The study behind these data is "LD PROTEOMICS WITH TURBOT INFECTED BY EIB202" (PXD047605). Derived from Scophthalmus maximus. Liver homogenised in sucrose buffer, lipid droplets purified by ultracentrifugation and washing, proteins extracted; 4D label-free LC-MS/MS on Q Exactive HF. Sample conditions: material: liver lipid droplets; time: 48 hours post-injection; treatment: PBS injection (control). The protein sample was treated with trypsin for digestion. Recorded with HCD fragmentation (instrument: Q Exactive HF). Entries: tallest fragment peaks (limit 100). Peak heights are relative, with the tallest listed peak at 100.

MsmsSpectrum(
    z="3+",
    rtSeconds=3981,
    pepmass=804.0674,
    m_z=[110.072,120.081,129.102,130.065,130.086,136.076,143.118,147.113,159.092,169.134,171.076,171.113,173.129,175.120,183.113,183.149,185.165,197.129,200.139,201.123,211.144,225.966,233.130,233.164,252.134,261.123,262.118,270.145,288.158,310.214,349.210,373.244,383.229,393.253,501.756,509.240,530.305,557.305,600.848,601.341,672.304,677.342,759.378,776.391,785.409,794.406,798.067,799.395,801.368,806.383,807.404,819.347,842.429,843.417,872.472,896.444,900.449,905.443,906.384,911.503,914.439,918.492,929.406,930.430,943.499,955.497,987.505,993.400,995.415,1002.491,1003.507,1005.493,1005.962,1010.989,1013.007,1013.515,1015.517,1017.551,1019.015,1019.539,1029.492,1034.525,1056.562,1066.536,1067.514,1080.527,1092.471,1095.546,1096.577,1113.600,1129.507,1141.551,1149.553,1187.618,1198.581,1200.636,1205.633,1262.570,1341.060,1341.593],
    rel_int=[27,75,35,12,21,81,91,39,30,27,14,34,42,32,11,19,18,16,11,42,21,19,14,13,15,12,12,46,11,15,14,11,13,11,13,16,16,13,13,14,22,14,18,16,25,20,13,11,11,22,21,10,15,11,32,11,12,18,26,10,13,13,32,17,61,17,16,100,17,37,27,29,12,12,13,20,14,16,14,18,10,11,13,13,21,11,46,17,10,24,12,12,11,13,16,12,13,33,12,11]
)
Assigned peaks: y1-H2O 129.10; y1-NH3 130.09; imm(Y) 136.08; y1 147.11; a2 173.13; b2-H2O 183.11; b2 201.12; b3-H2O 270.15; b3 288.16; internal-PLV 310.21; y3 349.21; b4-H2O 383.23; y4 509.24; y5 672.30; parent-H2O 3+ 798.07; y6 819.35; y7 906.38; y8-CH4SO 929.41; y8 993.40; y18 2+ 1005.49; y9 1092.47; y10-CH4SO 1141.55; b12-H2O 1187.62; y11-CH4SO 1198.58; b12 1205.63; y11 1262.57
Match: VTSLPLVSSTYGLVSSM[+15.9949]YC[+57.0215]TTK
Confidence: 99%
Molecular formula: C105H172N24O36S2; Precursor mass error: -0.2 ppm; Share of listed intensity explained: 35%; Bonds covered: 13 of 21; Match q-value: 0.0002; Order not fixed by the main ion series: V1-T2, P5-Y11